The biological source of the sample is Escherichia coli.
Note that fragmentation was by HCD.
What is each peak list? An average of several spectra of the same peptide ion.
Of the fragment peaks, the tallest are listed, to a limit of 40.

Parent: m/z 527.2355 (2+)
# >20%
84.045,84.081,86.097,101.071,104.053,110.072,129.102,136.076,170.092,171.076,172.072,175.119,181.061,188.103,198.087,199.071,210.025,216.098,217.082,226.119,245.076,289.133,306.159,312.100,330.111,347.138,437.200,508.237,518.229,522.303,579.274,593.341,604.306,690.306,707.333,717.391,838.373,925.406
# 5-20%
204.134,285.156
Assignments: 175.119 y1; 306.159 y2; 437.200 y3; 508.237 y4; 579.274 y5; 707.333 y6; 838.373 y7; 925.406 y8; 216.098 b2; 347.138 b3; 289.133 y2-NH3; 690.306 y6-NH3; 198.087 b2-H2O; 199.071 b2-NH3; 330.111 b3-NH3; 101.071 a1; 188.103 a2; 518.229 p-H2O++; 84.045 imm(Q-NH3); 104.053 imm(M)
Call: QSMQAAMMR
Confidence in the match: very strong
Monoisotopic mass: 1052.4565 Da
Intensity explained: 56%
Backbone bonds with an ion: 8 of 8
Source protein: Tryptophanase (tnaA, P0A853)
Protein positions: 61-69